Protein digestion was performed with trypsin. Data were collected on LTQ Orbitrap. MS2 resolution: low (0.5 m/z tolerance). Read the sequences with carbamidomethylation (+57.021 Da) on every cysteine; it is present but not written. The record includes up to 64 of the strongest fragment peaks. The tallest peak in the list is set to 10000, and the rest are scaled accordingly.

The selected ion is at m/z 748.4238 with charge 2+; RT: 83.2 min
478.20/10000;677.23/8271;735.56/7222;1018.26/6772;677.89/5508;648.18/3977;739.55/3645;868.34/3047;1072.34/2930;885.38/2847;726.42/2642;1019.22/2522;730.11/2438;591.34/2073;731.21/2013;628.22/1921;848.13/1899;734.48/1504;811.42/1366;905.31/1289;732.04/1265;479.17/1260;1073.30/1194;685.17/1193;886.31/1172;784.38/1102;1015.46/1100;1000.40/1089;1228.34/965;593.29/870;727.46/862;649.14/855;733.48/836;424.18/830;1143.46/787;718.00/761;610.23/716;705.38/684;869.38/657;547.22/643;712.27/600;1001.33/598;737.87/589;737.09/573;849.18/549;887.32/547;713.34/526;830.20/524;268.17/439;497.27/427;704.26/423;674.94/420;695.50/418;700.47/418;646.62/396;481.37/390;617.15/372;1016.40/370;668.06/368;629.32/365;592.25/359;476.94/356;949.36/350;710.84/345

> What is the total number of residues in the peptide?
Its length is 15 residues.

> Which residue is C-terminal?
The residue is arginine (R).

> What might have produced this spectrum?
AAPLAGFGYGLPISR[Label:13C(6)]
P(correct): 99%

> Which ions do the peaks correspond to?
y2 = 268.17 | b5 = 424.18 | y4 = 478.20 | y4 M+1 = 479.17 | y5 = 591.34 | y5 M+1 = 592.25 | b7-H2O = 610.23 | b7 = 628.22 | b7 M+1 = 629.32 | y6 = 648.18 | y6 M+1 = 649.14 | y13++ = 677.23 | b8 = 685.17 | precursor-H2O++ = 739.55 | y7 = 811.42 | b9-H2O = 830.20 | b9 = 848.13 | b9 M+1 = 849.18 | y8 = 868.34 | y8 M+1 = 869.38 | b10 = 905.31 | b11-H2O = 1000.40 | b11-H2O M+1 = 1001.33 | y9 = 1015.46 | y9 M+1 = 1016.40 | b11 = 1018.26 | b11 M+1 = 1019.22 | y10 = 1072.34 | y10 M+1 = 1073.30 | y11 = 1143.46 | b13 = 1228.34

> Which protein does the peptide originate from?
[Pyruvate dehydrogenase (acetyl-transferring)] kinase isozyme 3, mitochondrial (Pdk3, Q922H2), residues 318 to 332.

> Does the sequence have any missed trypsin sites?
There are none.

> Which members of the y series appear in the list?
y2, y4, y5, y6, y7, y8, y9, y10, y11 and y13.